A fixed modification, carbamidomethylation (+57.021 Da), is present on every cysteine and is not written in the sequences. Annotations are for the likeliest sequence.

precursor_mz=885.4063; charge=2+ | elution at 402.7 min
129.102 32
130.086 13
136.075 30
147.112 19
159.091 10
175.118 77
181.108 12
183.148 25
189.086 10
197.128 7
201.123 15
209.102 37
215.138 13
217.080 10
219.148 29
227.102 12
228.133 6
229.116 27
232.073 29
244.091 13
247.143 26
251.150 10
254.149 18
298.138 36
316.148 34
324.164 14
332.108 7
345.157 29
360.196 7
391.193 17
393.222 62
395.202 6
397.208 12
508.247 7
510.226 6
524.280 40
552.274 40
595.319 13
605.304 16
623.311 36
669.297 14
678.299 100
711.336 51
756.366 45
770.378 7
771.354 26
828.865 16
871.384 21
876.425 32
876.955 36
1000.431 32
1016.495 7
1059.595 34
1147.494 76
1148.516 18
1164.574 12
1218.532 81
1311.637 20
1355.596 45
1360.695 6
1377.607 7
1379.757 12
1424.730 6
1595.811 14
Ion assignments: 175.12 [y1+], 393.22 [y3+], 508.25 [y4+], 756.37 [y6+], 871.38 [y7+], 1000.43 [y8+], 1147.49 [y9+], 1218.53 [y10+], 1355.60 [y11+], 678.30 [y11++], 771.35 [y13++], 828.87 [y14++], 229.12 [b2+], 316.15 [b3+], 552.27 [b5+], 623.31 [b6+], 770.38 [b7+], 669.30 [y11-H2O++], 298.14 [b3-H2O+], 397.21 [b4-H2O+], 605.30 [b6-H2O+], 201.12 [a2+], 524.28 [a5+], 595.32 [a6+], 181.11 [internal HA-CO], 189.09 [internal TD-CO], 209.10 [internal HA], 217.08 [internal TD], 324.16 [internal SVH], 395.20 [internal SVHA]
Sequences that fit:
- IDSVHAFEDFTDAFR | 99%
Modifications: none
Molecular formula: C80H112N20O26
Backbone bonds with an ion: 12 of 14
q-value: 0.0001
Observed mass: 1768.798 Da
Stretches of unproven order: F10-T11, A13-F14

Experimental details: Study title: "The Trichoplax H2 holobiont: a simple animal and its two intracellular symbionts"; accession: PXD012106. Taxonomy: Trichoplax sp. H2. Proteins were cut into peptides with trypsin. Acquisition: HCD on Q Exactive.